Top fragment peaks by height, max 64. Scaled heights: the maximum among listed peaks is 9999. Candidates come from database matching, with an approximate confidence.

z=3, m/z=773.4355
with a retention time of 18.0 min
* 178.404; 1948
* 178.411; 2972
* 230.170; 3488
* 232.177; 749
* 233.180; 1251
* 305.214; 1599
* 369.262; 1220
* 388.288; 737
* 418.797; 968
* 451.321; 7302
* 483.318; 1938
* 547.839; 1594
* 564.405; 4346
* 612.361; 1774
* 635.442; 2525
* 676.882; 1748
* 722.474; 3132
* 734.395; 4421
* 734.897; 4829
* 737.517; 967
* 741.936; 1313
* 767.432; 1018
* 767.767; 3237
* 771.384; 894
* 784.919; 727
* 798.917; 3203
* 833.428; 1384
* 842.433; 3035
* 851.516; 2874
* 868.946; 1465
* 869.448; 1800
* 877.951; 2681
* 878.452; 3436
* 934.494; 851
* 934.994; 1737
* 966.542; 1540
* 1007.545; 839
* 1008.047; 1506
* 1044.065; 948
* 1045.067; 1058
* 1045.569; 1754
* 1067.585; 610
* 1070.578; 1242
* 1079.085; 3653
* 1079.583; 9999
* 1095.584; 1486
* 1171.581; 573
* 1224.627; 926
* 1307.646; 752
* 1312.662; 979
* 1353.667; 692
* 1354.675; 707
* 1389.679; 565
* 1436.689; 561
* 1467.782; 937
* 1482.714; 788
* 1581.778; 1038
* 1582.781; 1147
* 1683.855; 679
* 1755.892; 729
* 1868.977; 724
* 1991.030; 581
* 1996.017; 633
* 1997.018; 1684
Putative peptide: [TMTpro]-K[TMTpro]VEEEEDESALK[TMTpro]
Reliability: secure, 99%
Next best: n/a
Modified residues: a TMTpro tag on the N-terminus, a TMTpro tag on K1 and a TMTpro tag on K12; Precursor error: +0.5 ppm; Matched intensity: 63%; Cleavages seen: 11 of 11; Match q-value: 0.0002; From protein: DNA replication licensing factor MCM6 (MCM6, Q14566)
Fragment matches:
451.321 y1
734.897 b7(2+) iso1
734.395 b7(2+)
564.405 y2
878.452 b10(2+) iso1
767.767 prec-17(3+)
798.917 b8(2+)
722.474 y4
842.433 b9(2+)
851.516 y5
877.951 b10(2+)
635.442 y3
483.318 b3(2+)
869.448 b10-18(2+) iso1
612.361 b5(2+)
676.882 b6(2+)
934.994 b11(2+) iso1
305.214 tag ion
547.839 b4(2+)
966.542 y6
1095.584 y7
868.946 b10-18(2+)
833.428 b9-18(2+)
369.262 b1(2+)
1582.781 y11 iso1
1581.778 y11
767.432 prec-18(3+)
418.797 b2(2+)
737.517 b1
1467.782 b7
1224.627 y8
934.494 b11(2+)
1482.714 y10
1354.675 y9 iso1
1353.667 y9
1683.855 b9

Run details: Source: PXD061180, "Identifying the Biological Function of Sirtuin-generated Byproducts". Origin (species): Homo sapiens. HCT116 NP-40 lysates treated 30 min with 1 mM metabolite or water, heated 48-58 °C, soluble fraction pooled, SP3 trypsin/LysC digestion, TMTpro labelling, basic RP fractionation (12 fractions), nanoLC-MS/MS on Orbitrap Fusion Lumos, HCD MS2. Recorded for this sample: strain: HCT116; material: cell lysate; extract: soluble fraction after 48-58 °C heat gradient; multiplexed treatments: water control, O-acetyl-ADP-ribose, ADP-ribose, nicotinamide, NAD, AMP (1 mM each). Proteins were cut into peptides with trypsin. Tandem mass spectra were obtained on Orbitrap Fusion Lumos by means of HCD fragmentation.